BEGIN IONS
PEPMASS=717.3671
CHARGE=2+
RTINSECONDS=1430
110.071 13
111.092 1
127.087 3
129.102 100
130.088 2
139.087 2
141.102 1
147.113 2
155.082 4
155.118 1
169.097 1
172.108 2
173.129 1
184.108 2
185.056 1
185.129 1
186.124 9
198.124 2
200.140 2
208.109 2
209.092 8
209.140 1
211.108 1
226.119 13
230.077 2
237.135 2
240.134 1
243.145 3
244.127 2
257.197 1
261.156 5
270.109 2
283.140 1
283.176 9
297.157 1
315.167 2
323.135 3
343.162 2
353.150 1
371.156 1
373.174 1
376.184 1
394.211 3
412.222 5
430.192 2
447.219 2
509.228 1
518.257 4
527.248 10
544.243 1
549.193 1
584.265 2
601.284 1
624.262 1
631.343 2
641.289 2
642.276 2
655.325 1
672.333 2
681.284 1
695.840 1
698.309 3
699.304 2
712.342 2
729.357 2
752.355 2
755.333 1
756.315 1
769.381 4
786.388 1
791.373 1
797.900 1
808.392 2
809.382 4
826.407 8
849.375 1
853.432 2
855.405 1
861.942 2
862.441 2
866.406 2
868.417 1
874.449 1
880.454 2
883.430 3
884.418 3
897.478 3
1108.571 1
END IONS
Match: no reliable match
Observed mass: 1432.720 Da

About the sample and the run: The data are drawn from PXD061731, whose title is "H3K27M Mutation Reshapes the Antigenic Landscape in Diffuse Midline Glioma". The biological source of the sample is Homo sapiens. The study asks how the H3K27M histone mutation shapes HLA class I peptide presentation in paediatric diffuse midline glioma. Patient-derived H3K27M-mutant cell lines and isogenic lines with the mutant allele knocked out were profiled by immunopeptidomics, basal and after IFN-gamma stimulation. This subset holds the untreated BT245 parental and knockout samples, each as two acetonitrile fraction pools. Conditions of this sample: strain: BT245; material: cells; genotype: H3K27M knockout (mutant H3F3A allele disrupted); health: diffuse midline glioma, H3K27-altered; treatment: untreated; medium: tumour stem medium; extract: HLA class I immunoprecipitation (W6/32). The analysis was done without digesting the sample with a protease. Mass spectrometer: Orbitrap Exploris 480. Fragmentation method: HCD.